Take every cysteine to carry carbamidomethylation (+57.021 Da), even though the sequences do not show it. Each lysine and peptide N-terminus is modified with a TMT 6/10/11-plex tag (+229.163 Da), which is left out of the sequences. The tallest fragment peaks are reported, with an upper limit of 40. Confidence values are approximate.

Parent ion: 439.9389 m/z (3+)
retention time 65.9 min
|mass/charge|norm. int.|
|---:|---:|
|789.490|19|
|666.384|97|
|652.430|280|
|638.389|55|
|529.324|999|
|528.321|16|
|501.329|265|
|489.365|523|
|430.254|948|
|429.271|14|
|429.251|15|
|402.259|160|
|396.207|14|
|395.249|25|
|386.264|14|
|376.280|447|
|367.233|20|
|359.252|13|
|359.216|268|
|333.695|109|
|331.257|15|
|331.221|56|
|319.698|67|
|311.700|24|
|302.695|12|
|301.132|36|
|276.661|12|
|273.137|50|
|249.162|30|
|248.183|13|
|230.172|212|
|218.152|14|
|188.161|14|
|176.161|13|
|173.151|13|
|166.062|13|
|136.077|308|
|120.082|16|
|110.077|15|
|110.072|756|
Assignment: EAVHYLK (99%)
Protein match: Chromosome partition protein Smc (smc, Q24U48)
Protein positions: 572-578
Observed mass: 1316.795 Da
Stretches of unproven order: none
Assignments:
| m/z | ion |
|---|---|
| 376.28 | y1 |
| 489.37 | y2 |
| 652.43 | y3 |
| 789.49 | y4 |
| 395.25 | y4 2+ |
| 359.22 | b1 |
| 430.25 | b2 |
| 529.32 | b3 |
| 666.38 | b4 |
| 333.70 | b4 2+ |
| 359.25 | y1-NH3 |
| 331.22 | a1 |
| 402.26 | a2 |
| 501.33 | a3 |
| 638.39 | a4 |
| 273.14 | internal HY-CO |
| 301.13 | internal HY |
| 110.07 | H immonium |
| 136.08 | Y immonium |
| 230.17 | tag ion |

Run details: The sample was prepared from Desulfitobacterium hafniense DCB-2. Conditions of this sample: strain: DCB-2; material: cells; extract: OFF-Gel peptide fraction; fraction: 09. The enzyme used for digestion was trypsin. Acquired on Orbitrap Fusion Lumos with HCD.